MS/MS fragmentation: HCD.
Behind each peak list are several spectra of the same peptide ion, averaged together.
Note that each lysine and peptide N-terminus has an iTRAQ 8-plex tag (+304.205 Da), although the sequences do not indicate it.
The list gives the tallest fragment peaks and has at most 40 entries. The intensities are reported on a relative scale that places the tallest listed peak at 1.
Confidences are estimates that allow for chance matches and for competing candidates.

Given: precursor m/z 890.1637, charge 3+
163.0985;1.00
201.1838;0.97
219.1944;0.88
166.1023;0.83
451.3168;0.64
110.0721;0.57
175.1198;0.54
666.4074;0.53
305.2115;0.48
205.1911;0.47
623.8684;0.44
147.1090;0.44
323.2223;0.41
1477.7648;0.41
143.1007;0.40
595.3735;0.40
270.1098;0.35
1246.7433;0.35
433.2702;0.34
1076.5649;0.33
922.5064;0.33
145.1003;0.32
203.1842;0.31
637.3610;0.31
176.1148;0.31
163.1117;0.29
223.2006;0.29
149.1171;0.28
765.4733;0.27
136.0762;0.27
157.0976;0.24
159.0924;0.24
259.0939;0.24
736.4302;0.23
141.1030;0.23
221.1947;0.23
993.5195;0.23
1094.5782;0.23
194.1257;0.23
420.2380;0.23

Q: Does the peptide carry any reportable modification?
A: Yes. Mods: deamidation on N13.

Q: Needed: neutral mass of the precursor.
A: In daltons, 2667.469, from (m/z − 1.00728) × 3.

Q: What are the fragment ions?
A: 451.3168 y1 +K, 595.3735 y3 +SG, 666.4074 y4 +A, 765.4733 y5 +V, 1246.7433 y10, 623.8684 y10++, 433.2702 b1 +Q, 637.3610 b3 +GF, 736.4302 b4 +V, 993.5195 b7 +ADA, 1094.5782 b8 +T, 1076.5649 b8-H2O, 270.1098 int PN[Deamidated]G, 305.2115 tag ion

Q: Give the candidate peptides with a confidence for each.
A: QGFVADATINTPN[Deamidated]GVLVASGK (near certain)

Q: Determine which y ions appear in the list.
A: y1, y3, y4, y5 and y10.